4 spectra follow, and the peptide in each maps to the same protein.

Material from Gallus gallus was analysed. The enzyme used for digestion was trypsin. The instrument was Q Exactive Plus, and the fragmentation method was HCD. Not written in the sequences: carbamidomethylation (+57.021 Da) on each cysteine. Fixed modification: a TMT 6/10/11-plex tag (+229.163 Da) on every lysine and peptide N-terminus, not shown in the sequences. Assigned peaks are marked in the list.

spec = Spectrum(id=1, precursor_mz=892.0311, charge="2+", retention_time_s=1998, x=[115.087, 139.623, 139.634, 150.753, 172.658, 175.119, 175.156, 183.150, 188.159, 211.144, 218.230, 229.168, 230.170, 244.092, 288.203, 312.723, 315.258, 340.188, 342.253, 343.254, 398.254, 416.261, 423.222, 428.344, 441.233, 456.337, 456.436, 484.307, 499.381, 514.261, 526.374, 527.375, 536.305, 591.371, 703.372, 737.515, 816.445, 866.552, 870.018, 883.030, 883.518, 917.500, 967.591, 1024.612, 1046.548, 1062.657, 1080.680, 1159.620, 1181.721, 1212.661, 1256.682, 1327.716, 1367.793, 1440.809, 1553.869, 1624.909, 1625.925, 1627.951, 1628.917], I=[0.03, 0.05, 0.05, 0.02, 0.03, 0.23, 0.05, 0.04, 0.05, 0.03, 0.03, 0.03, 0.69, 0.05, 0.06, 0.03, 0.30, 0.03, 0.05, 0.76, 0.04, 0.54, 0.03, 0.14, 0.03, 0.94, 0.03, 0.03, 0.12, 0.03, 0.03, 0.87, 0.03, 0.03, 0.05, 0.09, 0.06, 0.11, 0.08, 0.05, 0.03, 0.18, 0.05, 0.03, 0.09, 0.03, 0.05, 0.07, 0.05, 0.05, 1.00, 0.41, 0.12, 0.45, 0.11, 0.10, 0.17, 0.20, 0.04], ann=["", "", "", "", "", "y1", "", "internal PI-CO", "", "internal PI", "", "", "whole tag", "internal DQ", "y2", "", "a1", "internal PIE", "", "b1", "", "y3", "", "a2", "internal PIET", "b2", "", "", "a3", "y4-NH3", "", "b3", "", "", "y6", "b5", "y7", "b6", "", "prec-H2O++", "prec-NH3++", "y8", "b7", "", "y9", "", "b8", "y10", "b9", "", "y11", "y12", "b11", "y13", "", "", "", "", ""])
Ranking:
* LLAPIETLTADQIR	firm

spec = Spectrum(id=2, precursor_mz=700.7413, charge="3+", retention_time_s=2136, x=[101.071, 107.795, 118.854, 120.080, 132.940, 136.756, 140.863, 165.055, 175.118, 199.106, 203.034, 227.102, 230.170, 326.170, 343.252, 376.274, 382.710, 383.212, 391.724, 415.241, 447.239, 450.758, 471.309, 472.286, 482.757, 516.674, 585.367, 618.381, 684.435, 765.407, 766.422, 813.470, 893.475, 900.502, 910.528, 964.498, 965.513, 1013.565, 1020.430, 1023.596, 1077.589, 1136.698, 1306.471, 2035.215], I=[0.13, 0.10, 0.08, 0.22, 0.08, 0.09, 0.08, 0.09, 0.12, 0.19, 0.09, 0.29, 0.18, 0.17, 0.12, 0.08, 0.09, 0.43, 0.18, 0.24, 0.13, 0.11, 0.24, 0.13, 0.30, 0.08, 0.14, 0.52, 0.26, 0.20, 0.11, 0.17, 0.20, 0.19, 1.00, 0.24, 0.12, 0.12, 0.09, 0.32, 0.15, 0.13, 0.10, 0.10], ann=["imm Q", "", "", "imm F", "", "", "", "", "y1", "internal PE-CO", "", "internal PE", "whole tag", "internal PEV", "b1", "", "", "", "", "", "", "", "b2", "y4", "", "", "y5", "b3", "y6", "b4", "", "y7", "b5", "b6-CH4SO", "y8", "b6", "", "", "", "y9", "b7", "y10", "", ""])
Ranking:
* LQFM(+15.99)QAILPEVLSPIR	firm

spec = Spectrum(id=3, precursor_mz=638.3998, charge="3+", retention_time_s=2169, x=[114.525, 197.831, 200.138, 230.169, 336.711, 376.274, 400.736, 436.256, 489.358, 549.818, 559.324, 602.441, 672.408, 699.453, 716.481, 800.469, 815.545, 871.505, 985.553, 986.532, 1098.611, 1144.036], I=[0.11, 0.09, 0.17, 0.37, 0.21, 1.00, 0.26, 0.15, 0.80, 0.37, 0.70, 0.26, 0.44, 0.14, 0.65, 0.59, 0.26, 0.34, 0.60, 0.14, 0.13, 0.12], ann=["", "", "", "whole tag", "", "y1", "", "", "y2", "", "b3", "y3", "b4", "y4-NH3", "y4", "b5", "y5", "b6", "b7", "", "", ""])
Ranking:
* ISELQANIVNLLK	firm

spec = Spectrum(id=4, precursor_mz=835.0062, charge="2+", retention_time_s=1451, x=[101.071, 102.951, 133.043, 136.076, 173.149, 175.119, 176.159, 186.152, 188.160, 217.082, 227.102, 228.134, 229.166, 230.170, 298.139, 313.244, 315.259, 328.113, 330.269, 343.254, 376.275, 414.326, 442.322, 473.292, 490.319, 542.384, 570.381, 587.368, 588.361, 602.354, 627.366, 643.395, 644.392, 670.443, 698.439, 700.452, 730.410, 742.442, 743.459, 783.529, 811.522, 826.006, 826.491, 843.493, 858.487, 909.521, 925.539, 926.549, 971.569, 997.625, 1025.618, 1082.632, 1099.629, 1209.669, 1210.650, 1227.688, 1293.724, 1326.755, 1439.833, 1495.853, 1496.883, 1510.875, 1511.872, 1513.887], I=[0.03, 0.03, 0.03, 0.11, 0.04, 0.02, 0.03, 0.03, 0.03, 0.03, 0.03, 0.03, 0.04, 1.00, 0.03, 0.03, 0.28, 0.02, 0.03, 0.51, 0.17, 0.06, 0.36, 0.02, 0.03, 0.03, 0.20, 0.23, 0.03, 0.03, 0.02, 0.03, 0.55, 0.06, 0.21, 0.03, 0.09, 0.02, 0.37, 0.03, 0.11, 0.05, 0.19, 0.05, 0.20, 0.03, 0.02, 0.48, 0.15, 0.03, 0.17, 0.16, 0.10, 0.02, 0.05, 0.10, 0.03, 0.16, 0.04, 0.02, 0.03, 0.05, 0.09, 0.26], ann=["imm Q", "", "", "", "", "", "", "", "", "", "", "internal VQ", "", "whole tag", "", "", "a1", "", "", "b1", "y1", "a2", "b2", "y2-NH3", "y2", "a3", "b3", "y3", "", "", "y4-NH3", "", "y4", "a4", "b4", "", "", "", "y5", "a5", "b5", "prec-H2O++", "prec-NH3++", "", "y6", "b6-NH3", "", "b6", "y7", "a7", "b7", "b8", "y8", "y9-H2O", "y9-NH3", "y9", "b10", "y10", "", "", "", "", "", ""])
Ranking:
* IVQQLDVGPNK	firm

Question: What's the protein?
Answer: Collagen alpha-3(VI) chain (COL6A3, P15989).